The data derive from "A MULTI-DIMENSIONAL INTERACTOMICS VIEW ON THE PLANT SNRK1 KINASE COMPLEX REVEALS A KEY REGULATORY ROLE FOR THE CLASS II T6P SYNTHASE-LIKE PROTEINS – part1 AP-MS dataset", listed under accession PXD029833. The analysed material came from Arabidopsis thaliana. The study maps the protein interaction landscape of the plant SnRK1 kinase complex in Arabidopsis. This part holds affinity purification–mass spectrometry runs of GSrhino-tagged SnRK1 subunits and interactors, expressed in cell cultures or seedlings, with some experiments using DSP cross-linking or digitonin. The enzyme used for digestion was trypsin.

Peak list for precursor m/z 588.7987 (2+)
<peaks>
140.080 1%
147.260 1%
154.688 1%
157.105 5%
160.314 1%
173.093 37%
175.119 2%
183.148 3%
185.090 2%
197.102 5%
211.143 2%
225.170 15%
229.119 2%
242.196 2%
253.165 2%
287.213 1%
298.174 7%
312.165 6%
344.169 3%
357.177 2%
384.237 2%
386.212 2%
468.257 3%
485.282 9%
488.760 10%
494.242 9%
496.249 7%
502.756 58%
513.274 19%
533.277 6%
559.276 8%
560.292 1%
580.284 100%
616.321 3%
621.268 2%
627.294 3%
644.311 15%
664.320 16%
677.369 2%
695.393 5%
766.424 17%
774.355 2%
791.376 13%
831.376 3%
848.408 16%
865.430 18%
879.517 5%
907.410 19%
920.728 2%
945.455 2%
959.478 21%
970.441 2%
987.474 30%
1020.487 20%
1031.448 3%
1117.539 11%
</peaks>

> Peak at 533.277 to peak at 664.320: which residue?
Between the peaks lies a gap of 131.043, matching methionine (M), for which the residue mass is 131.040.

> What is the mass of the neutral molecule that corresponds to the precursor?
Computed: 1175.583 Da. Method: (m/z − 1.00728) × 2.

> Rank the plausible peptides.
* RINEMFGRPG 0.99

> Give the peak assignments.
- y2, 173.093
- a2, 242.196
- b2-NH3, 253.165
- y3-NH3, 312.165
- int INE, 357.177
- b3, 384.237
- y4, 386.212
- a4, 485.282
- b8-NH3(2+), 494.242
- b4-NH3, 496.249
- b8(2+), 502.756
- b4, 513.274
- y5, 533.277
- p-NH3(2+), 580.284
- a5, 616.321
- b5-NH3, 627.294
- b5, 644.311
- y6, 664.320
- b6-NH3, 774.355
- b6, 791.376
- b7-NH3, 831.376
- b7, 848.408
- y8, 907.410
- b8-NH3, 987.474
- y9, 1020.487

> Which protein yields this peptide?
Alpha,alpha-trehalose-phosphate synthase [UDP-forming] 5 (TPS5, O23617), residues 399 to 408.

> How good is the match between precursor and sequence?
We calculate m/z 588.8008, so the error is -3.5 ppm.